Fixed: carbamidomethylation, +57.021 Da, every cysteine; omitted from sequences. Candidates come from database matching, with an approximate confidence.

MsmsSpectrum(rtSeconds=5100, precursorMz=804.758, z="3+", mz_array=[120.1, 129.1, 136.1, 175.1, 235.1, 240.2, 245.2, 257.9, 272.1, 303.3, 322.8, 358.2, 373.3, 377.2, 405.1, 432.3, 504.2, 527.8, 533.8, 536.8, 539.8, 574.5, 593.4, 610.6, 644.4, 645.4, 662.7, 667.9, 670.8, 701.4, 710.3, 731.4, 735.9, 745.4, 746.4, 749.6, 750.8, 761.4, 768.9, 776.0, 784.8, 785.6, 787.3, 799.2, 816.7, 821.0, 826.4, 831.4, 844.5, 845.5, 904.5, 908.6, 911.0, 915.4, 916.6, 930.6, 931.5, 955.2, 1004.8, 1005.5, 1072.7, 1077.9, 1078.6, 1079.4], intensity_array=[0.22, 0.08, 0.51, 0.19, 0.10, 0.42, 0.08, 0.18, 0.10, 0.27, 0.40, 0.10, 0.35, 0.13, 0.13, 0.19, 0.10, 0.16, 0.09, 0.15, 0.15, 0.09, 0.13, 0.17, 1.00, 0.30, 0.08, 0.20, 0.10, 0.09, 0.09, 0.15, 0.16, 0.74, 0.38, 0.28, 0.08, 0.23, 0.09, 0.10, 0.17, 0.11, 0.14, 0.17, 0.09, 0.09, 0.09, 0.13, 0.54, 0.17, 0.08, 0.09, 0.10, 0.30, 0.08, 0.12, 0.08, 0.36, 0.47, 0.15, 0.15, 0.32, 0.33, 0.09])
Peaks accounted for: y1 at 175.1, y2 at 303.3, y3 at 432.3, y5 at 644.4, y5^2 at 322.8, y6 at 745.4, y6^2 at 373.3, y7 at 844.5, y8 at 915.4, y9 at 1078.6, y9^2 at 539.8, y11^2 at 670.8, y15^2 at 904.5, y16^2 at 955.2, y17^2 at 1004.8, y18^2 at 1077.9, b4 at 405.1, b5 at 504.2, b7 at 761.4, b10 at 1072.7, b10^2 at 536.8, b11^2 at 610.6, b12^2 at 667.9, b13^2 at 749.6, b3-H2O at 240.2, b14-H2O^2 at 776.0, y14^2 or y7-H2O at 826.4, precursor-H2O^3 at 799.2, immonium F at 120.1, immonium Y at 136.1, y5 isotope at 645.4, y6 isotope at 746.4, y7 isotope at 845.5, y8 isotope at 916.6
Possible sequences: {"GSLFVTRPTLFDYAVTPDEKR": 0.99}
Formula: C110H170N28O33; Theoretical neutral mass: 2411.2485 Da; Bond coverage: 15 of 20; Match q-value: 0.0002; Protein: Quinone oxidoreductase (N4G62_12930, A0ABU5LSM2); Measured neutral mass: 2411.252 Da; Residues the ladder does not order: G1-L3, P8-L10, P17-D18

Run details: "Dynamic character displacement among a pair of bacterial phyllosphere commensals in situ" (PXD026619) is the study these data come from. The study covers Rhizobium sp. Leaf68 and Sphingomonas sp. Leaf257. The proteins were cleaved with trypsin. Instrument: Orbitrap Fusion (fragmentation by HCD). Fragment m/z values are accurate only to about 0.5.